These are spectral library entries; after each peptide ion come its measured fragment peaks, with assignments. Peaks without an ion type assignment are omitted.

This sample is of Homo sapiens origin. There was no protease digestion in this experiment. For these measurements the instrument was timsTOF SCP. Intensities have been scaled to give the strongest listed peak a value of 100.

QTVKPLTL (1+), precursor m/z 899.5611
```text
	233.150 : 2 = y2
	301.192 : 4 = a3
	312.199 : 3 = int(PLT)
	325.228 : 3 = int(VKP)
	329.186 : 21 = b3
	439.268 : 22 = b4-H2O
	443.289 : 27 = y4
	457.280 : 20 = b4
	554.335 : 9 = b5
	571.382 : 26 = y5
	650.390 : 13 = b6-NH3
	667.417 : 8 = b6
	670.459 : 9 = y6
	750.444 : 17 = b7-H2O
	768.464 : 22 = b7
	771.487 : 2 = y7
	881.557 : 23 = p-H2O
	882.540 : 100 = p-NH3
```
Probability correct: 98%

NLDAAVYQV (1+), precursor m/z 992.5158
```text
	246.147 : 6 = y2
	343.163 : 25 = b3
	397.176 : 18 = b4-NH3
	409.205 : 8 = y3
	414.199 : 10 = b4
	457.239 : 24 = a5
	467.224 : 11 = b5-H2O
	485.242 : 100 = b5
	490.261 : 12 = y4-H2O
	556.309 : 16 = a6
	562.281 : 7 = y5-NH3
	567.277 : 30 = b6-NH3
	579.300 : 9 = y5
	584.306 : 70 = b6
	633.322 : 8 = y6-NH3
	650.343 : 19 = y6
	729.362 : 9 = b7-H2O
	730.339 : 18 = b7-NH3
	747.369 : 16 = b7
	765.404 : 6 = y7
```
Probability correct: 99%

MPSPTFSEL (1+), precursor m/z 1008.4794
```text
	346.181 : 14 = int(PTF)
	383.189 : 6 = int(PSPT)
	433.214 : 17 = int(SPTF)
	495.247 : 10 = y4
	514.233 : 18 = b5
	530.265 : 8 = int(PSPTF)
	562.253 : 18 = int(PTFSE)
	617.293 : 16 = int(PSPTFS)
	633.309 : 21 = a6
	643.294 : 10 = b6-H2O
	661.303 : 39 = b6
	675.334 : 5 = y6-H2O
	693.348 : 100 = y6
	730.333 : 12 = b7-H2O
	748.337 : 18 = b7
	762.368 : 22 = y7-H2O
```
Probability correct: 99%

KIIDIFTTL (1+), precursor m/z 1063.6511
```text
	242.187 : 7 = b2
	327.277 : 7 = a3
	342.206 : 18 = int(IID)
	355.274 : 27 = b3
	442.303 : 26 = a4
	452.287 : 31 = b4-H2O
	455.291 : 6 = int(IIDI)
	470.299 : 83 = b4
	477.232 : 10 = int(DIFT)
	489.275 : 14 = int(IDIF)
	555.393 : 65 = a5
	565.378 : 16 = b5-H2O
	566.367 : 8 = b5-NH3
	583.382 : 98 = b5
	702.454 : 28 = a6
	712.435 : 17 = b6-H2O
	730.451 : 100 = b6
	803.504 : 17 = a7
	822.477 : 10 = y7
	831.495 : 57 = b7
	914.547 : 29 = b8-H2O
	932.556 : 25 = b8
	1045.645 : 22 = p-H2O
```
Probability correct: 99%

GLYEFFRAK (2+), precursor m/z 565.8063
```text
	521.320 : 3 = y4
	668.388 : 8 = y5
	779.424 : 1 = y6-H2O
	797.431 : 8 = y6
	960.500 : 18 = y7
	1130.605 : 100 = p
```
Probability correct: 99%